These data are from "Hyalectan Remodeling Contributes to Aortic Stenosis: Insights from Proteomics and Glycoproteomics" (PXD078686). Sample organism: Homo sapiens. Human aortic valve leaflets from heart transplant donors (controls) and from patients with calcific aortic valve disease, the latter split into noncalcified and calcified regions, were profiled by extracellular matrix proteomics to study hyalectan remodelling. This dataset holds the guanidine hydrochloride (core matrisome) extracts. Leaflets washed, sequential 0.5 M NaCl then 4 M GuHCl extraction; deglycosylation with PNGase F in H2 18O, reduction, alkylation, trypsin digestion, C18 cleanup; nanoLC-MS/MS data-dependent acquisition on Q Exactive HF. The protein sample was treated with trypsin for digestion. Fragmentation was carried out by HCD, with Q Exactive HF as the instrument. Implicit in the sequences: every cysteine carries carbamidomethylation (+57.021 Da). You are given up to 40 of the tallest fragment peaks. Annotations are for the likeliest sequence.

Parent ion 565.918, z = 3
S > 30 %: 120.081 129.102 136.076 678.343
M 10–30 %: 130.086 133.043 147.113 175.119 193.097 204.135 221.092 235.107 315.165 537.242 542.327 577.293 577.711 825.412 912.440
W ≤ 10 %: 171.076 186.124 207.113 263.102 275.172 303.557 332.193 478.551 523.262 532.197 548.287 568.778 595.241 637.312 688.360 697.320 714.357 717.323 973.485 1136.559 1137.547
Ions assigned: 147.113 = y1 +K | 204.135 = y2 +G | 332.193 = y3 +Q | 542.327 = y5 +PL | 973.485 = y8 +CRD | 1136.559 = y9 +Y | 568.778 = y9^2 | 637.312 = y10^2 +H | 717.323 = y11^2 +C | 478.551 = y11^3 | 263.102 = b2 +FD | 577.711 = b8^2 | 129.102 = y1-H2O | 130.086 = y1-NH3 | 186.124 = y2-H2O | 315.165 = y3-NH3 | 235.107 = a2 | 120.081 = imm. F | 133.043 = imm. C(cam) | 136.076 = imm. Y
Best hit: FDCHYCRDPLQGK
Conf.: 0.99
Modifications: only the fixed ones
Formula: C72H106N22O22S2
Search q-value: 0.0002
Protein match: Four and a half LIM domains protein 1 (FHL1, Q13642)
Location: 5-17
Species: Homo sapiens